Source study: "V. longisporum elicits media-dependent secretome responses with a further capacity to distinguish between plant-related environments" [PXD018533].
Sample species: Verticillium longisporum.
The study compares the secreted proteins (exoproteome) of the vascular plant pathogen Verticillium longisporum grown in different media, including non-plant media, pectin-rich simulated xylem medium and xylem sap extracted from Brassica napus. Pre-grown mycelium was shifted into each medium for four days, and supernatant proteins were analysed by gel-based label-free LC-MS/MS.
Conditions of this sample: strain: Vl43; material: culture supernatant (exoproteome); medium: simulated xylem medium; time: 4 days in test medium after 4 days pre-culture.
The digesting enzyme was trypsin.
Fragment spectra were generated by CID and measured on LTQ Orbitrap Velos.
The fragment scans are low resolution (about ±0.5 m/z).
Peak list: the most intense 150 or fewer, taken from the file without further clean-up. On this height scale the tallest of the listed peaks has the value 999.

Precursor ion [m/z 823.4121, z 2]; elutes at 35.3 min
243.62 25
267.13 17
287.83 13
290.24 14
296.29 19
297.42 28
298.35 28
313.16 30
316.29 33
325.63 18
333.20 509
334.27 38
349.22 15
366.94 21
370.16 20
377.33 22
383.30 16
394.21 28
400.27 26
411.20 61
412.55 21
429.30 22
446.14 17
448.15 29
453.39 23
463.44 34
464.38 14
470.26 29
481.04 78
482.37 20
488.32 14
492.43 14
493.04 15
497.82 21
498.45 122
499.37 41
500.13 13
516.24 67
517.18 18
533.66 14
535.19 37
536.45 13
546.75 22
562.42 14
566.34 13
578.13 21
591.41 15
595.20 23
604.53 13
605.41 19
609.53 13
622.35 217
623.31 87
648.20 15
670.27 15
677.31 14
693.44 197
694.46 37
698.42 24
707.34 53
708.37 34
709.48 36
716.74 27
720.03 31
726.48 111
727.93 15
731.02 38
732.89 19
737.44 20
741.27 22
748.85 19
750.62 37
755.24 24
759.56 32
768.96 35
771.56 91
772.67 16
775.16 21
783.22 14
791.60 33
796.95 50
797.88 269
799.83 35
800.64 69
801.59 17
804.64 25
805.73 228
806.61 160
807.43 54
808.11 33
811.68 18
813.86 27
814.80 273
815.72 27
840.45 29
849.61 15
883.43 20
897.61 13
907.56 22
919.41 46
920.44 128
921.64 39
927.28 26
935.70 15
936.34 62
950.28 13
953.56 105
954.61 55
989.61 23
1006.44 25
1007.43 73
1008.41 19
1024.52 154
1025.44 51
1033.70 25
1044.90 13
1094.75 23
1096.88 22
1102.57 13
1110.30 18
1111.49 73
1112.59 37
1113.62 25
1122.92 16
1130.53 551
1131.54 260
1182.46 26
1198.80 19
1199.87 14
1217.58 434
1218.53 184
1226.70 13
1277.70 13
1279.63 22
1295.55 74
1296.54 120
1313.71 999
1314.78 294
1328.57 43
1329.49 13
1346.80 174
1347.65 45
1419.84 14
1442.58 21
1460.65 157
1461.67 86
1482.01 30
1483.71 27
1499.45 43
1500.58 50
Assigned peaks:
333.20 → y2 +WK
448.15 → y3 +D
535.19 → y4 +S
622.35 → y5 +S
693.44 → y6 +A
920.44 → y8 +NL
1033.70 → y9 +I
1130.53 → y10 +P
1217.58 → y11 +S
1346.80 → y12 +Q(deam)
1460.65 → y13 +N
429.30 → b4
516.24 → b5 +S
726.48 → b7 +PI
840.45 → b8 +N
953.56 → b9 +L
1024.52 → b10 +A
1111.49 → b11 +S
1313.71 → b13 +SD
316.29 → y2-NH3
411.20 → b4-H2O
498.45 → b5-H2O
595.20 → b6-H2O
709.48 → b7-NH3
1296.54 → b13-NH3
814.80 → p-H2O++
517.18 → b5 isotope
623.31 → y5 isotope
694.46 → y6 isotope
954.61 → b9 isotope
1025.44 → b10 isotope
1131.54 → y10 isotope
1218.53 → y11 isotope
1314.78 → b13 isotope
1347.65 → y12 isotope
1461.67 → y13 isotope
Suggested sequence: GKNQ(deam)SPINLASSDWK
Probability: 0.55
Lower-ranked matches: GKN(deam)QSPINLASSDWK (prob. 0.40)
Localization is not certain.
Measured neutral mass: 1644.810 Da